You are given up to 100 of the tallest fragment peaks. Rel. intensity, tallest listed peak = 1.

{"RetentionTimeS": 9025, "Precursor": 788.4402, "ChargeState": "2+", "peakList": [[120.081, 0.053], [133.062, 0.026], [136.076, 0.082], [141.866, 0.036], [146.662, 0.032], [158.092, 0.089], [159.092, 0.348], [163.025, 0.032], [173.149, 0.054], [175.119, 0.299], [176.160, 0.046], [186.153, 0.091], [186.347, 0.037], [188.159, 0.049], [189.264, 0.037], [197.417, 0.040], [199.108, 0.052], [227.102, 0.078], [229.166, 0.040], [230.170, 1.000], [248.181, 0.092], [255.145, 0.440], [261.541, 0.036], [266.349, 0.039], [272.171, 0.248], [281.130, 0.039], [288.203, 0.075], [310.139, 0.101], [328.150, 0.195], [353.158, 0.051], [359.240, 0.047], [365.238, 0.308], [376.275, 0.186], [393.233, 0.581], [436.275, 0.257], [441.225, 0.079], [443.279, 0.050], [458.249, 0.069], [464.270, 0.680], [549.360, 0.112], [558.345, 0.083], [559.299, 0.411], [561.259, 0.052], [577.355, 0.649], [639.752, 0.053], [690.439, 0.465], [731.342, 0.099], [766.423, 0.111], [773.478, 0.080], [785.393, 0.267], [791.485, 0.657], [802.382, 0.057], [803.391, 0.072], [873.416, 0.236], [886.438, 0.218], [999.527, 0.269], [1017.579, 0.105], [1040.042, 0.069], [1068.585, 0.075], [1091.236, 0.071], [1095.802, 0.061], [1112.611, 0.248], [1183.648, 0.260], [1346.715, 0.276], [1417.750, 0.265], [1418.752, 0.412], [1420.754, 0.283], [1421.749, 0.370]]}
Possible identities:
  [+229.1629]-YAILTPETWPR (near certain)
PTMs: a TMT 6/10/11-plex tag on the N-terminus
Elemental formula: C72[13C]4H115N16[15N]O19
Mass error: -0.1 ppm
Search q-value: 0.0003
Protein match: Unconventional myosin-If (MYO1F, O00160)
Species: Homo sapiens
Measured neutral mass: 1574.866 Da
Order taken from the database: P6-E7
Peak labels:
| m/z | ion |
|---|---|
| 136.08 | imm(Y) |
| 158.09 | y1-NH3 |
| 159.09 | imm(W) |
| 175.12 | y1 |
| 199.11 | int(TP) |
| 227.10 | int(PE) |
| 230.17 | intact tag |
| 255.15 | y2-NH3 |
| 272.17 | y2 |
| 310.14 | int(TPE-H2O) |
| 328.15 | int(TPE) |
| 365.24 | a1 |
| 393.23 | b1 |
| 436.28 | a2 |
| 441.23 | y3-NH3 |
| 458.25 | y3 |
| 464.27 | b2 |
| 549.36 | a3 |
| 559.30 | y4 |
| 577.36 | b3 |
| 690.44 | b4 |
| 773.48 | b5-H2O |
| 785.39 | y6 |
| 791.49 | b5 |
| 886.44 | y7 |
| 999.53 | y8 |
| 1017.58 | b7 |
| 1112.61 | y9 |
| 1183.65 | y10 |

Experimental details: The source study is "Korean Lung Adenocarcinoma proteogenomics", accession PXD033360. Origin (species): Homo sapiens. Conditions of this sample: material: lung tissue; clinical group: never-smoker lung adenocarcinoma without EGFR or ALK alteration; extract: tryptic peptides, high-pH reversed-phase fraction, global proteome; fraction: 12. Proteolytic enzyme: trypsin. Instrument used: Q Exactive. Fragmentation used: HCD.